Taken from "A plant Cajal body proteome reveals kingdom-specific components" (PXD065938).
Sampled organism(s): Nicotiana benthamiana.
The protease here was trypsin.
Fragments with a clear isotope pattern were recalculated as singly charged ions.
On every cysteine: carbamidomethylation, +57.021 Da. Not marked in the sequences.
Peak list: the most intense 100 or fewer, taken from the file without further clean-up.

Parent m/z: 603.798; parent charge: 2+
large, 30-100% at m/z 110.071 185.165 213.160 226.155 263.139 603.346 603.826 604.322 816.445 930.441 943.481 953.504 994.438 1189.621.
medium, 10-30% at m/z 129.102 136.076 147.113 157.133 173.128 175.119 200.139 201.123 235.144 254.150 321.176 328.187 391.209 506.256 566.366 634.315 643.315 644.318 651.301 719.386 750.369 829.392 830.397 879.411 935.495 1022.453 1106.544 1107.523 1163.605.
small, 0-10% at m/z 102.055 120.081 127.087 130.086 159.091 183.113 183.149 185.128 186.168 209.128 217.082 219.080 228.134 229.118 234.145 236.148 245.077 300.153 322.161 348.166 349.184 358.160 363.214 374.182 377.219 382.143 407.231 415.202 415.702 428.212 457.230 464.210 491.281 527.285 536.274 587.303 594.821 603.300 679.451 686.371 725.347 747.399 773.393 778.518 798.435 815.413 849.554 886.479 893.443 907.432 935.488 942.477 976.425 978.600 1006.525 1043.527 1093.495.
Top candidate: VLDEVDEM[Oxidation]LK, almost certain
Modifications: oxidation on M8
Formula: C51H87N11O20S
Calculated monoisotopic mass: 1205.5850 Da
Intensity explained: 30%
Bonds covered: 8 of 9
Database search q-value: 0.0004
Neutral mass: 1205.581 Da
Peaks accounted for: 147.11 = y1; 407.23 = y3; 536.27 = y4; 651.30 = y5; 750.37 = y6; 879.41 = y7; 994.44 = y8; 1107.52 = y9; 213.16 = b2; 328.19 = b3; 457.23 = b4; 129.10 = y1-H2O; 130.09 = y1-NH3; 587.30 = y5-CH4SO; 686.37 = y6-CH4SO; 815.41 = y7-CH4SO; 930.44 = y8-CH4SO; 976.43 = y8-H2O; 1043.53 = y9-CH4SO; 185.17 = a2; 358.16 = int. LDE; 102.06 = imm(E); 186.17 = a2 M+1